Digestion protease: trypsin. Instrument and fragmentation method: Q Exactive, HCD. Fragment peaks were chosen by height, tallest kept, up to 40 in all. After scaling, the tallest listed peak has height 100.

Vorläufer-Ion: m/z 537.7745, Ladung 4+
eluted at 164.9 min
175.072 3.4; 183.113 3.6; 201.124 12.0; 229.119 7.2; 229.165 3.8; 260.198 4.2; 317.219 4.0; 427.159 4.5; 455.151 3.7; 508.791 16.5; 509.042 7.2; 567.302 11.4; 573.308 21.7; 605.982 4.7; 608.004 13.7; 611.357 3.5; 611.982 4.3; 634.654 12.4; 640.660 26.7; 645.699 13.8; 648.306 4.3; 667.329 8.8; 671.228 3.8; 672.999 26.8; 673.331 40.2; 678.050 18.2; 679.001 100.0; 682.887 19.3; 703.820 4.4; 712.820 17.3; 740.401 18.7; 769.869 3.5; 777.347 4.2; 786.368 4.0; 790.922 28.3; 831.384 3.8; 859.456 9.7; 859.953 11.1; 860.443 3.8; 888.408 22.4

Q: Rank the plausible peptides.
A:
  IDSDHTDNQRILEFFGLK: confident, 99%

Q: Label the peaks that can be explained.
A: 201.124 (a2), 229.119 (b2), 260.198 (y2), 317.219 (y3), 455.151 (internal DSDH), 573.308 (y14+++), 611.357 (y5), 640.660 (y16+++), 648.306 (b11++), 679.001 (y17+++), 682.887 (y11++), 740.401 (y6), 790.922 (y13++), 859.456 (y14++), 859.953 (y14++ 13C)

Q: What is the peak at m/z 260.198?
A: m/z 260.198, ion y2, the last 2 residues (LK), charge 1+.